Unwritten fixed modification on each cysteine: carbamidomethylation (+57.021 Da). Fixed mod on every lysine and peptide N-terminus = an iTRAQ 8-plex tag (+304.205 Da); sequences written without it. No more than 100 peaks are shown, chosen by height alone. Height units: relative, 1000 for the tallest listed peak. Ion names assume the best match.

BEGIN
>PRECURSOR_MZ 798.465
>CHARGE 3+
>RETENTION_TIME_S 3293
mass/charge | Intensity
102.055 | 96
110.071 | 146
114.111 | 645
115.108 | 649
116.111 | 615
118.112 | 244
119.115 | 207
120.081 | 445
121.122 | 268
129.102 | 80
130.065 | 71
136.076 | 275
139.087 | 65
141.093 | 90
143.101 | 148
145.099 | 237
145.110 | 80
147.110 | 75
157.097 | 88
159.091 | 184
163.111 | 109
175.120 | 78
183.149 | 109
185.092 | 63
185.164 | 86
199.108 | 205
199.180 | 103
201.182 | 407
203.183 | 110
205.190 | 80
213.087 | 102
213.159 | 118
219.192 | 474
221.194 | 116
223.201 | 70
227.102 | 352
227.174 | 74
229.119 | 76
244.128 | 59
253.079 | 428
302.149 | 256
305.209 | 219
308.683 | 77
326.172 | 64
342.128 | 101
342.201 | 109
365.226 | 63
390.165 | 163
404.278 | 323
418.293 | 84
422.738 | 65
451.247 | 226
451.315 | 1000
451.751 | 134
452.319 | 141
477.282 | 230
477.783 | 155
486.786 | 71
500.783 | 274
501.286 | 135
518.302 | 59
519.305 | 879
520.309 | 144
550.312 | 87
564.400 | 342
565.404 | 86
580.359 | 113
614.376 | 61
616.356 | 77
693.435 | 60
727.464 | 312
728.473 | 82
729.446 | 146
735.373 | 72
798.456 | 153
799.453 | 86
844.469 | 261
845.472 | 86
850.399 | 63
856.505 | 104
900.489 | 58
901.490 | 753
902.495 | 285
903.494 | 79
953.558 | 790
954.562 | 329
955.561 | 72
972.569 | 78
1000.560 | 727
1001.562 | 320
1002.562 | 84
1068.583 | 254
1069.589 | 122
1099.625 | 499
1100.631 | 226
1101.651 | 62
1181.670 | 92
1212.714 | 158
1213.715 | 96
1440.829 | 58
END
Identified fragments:
mz,ion
451.315,y1 +K
564.400,y2 +L
727.464,y3 +Y
856.505,y4 +E
953.558,y5 +P
477.282,y5^2+
1068.583,y6 +D
1181.670,y7 +I
404.278,b1 +V
519.305,b2 +D
616.356,b3 +P
729.446,b4 +I
844.469,b5 +D
901.490,b6 +G
1000.560,b7 +V
1099.625,b8 +V
1212.714,b9 +L
1440.829,b11 +ID
972.569,a7
798.456,prec^3+
129.102,int GV-CO
157.097,int GV
185.092,int DP-CO
185.164,int VL-CO
199.108,int PE-CO
199.180,int LI-CO
213.087,int DP
213.159,int VL
227.102,int PE
227.174,int LI
229.119,int ID
326.172,int DPI
342.128,int DPE
342.201,int LID
390.165,int PEY
102.055,immonium E
136.076,immonium Y
114.111,reporter
115.108,reporter
116.111,reporter
118.112,reporter
119.115,reporter
121.122,reporter
452.319,y1 13C
477.783,y5^2+ 13C
520.309,b2 13C
565.404,y2 13C
728.473,y3 13C
845.472,b5 13C
902.495,b6 13C
903.494,b6 13C2
954.562,y5 13C
955.561,y5 13C2
1001.562,b7 13C
1002.562,b7 13C2
1069.589,y6 13C
1100.631,b8 13C
1213.715,b9 13C
Sequences that fit:
- VDPIDGVVLIDPEYLK, probability 99%
Mods: only the fixed ones
Molecular formula: C97[13C]14H181N23[15N]2O32
Calculated monoisotopic mass: 2392.3715 Da
Backbone bonds with an ion: 15 of 15
Species: Penaeus vannamei
Precursor neutral mass: 2392.373 Da
Specificity: one end was not made by the enzyme
Stretches of unproven order: none

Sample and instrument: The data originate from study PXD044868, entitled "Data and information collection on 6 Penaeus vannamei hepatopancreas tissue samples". Sampled organism(s): Penaeus vannamei. Recorded for this sample: material: hepatopancreas; treatment: white spot syndrome virus infection; time: 12 h post infection. Proteins were digested with trypsin. Instrument for these spectra: Q Exactive HF.